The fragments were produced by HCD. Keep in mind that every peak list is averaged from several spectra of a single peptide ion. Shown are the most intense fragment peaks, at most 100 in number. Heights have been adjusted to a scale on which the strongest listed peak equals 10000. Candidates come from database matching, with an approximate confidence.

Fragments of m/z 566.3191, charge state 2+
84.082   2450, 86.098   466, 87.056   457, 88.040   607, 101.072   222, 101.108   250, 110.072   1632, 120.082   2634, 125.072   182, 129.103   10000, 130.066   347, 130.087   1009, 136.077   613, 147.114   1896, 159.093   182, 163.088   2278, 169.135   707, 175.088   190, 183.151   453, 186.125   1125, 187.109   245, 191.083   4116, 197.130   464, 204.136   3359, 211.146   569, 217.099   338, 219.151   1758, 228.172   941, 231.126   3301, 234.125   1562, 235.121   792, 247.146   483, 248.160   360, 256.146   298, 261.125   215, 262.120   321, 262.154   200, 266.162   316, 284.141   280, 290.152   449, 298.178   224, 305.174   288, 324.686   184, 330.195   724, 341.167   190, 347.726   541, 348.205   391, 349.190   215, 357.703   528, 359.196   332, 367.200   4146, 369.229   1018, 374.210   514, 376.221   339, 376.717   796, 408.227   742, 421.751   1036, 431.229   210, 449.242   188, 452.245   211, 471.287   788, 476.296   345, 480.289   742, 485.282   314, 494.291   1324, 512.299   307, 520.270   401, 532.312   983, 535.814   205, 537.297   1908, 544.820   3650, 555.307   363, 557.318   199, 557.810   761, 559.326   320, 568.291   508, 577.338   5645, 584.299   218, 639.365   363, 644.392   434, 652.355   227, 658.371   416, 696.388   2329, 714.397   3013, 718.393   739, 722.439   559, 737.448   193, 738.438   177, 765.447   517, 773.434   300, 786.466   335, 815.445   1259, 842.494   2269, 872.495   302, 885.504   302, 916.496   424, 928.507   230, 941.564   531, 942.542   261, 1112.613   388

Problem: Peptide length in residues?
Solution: Its length is 9 residues.

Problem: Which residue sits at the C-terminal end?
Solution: Lysine, symbol K.

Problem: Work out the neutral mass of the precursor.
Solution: Take the m/z, subtract 1.00728, multiply what remains by 2, and you get 1130.624 Da.

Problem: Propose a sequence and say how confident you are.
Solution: {"(+43.01)-FVKHPIYGK": "99%"}

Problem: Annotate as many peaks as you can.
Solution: 84.082 imm(K-NH3), 86.098 imm(L/I), 101.108 imm(K), 110.072 imm(H), 120.082 imm(F), 129.103 y_1-H2O, 130.087 y_1-NH3, 136.077 imm(Y), 147.114 y_1, 163.088 a_1, 183.151 PI-CO internal, 186.125 y_2-H2O, 187.109 y_2-NH3, 191.083 b_1, 204.136 y_2, 211.146 PI internal, 228.172 VK internal, 235.121 HP internal, 262.154 a_2, 266.162 KH internal, 290.152 b_2, 348.205 HPI internal, 349.190 y_6-NH3^2, 357.703 y_6^2, 367.200 y_3, 374.210 PIY internal, 421.751 y_7^2, 431.229 PIYG internal, 471.287 y_8^2, 476.296 KHPI internal, 480.289 y_4, 537.297 b_4-H2O, 555.307 b_4, 557.318 parent-H2O^2, 557.810 parent-NH3^2, 577.338 y_5, 652.355 b_5, 714.397 y_6, 737.448 a_6, 765.447 b_6, 842.494 y_7, 928.507 b_7, 941.564 y_8